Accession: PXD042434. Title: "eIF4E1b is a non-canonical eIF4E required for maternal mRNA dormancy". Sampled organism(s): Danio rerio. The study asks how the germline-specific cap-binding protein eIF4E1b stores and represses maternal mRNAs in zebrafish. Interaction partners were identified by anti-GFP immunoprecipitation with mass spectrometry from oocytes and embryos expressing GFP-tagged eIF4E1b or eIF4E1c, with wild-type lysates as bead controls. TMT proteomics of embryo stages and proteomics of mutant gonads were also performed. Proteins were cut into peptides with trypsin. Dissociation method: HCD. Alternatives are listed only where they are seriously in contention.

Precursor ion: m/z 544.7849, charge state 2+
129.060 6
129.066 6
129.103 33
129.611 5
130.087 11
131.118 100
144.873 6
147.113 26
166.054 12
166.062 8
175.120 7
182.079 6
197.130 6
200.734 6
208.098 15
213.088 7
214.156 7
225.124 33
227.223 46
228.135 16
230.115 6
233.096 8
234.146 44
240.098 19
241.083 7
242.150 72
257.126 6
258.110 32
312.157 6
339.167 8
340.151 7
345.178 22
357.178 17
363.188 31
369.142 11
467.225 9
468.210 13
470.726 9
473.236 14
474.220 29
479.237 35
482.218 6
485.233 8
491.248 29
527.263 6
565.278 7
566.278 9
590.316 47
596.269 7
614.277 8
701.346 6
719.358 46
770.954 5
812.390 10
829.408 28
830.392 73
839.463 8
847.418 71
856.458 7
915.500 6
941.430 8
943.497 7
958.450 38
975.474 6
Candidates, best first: {"LQQEVQESK": "firm, 99%"}
Mods: none
Chemical formula: C45H77N13O18
Precursor error: +3.9 ppm
Backbone bonds with an ion: 8 of 8
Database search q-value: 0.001
Protein: General vesicular transport factor p115 (uso1, Q7ZW40)
Residues: 891-899
Protein's organism: Danio rerio
Neutral mass: 1087.555 Da
Fragment ions:
y1-H2O 129.10
y1-NH3 130.09
y1 147.11
a2 214.16
b2-NH3 225.12
internal-VQ 228.14
internal-QE-CO 230.12
y2 234.15
internal-QE-H2O 240.10
b2 242.15
internal-QQ 257.13
internal-QE 258.11
internal-QEV-H2O 339.17
y3-H2O 345.18
internal-QEV 357.18
y3 363.19
y4-H2O 473.24
y4-NH3 474.22
y8-H2O++ 479.24
internal-QQEV 485.23
y4 491.25
y5 590.32
y6-H2O 701.35
y6 719.36
y7-H2O 829.41
y7-NH3 830.39
y7 847.42
y8-NH3 958.45
y8 975.47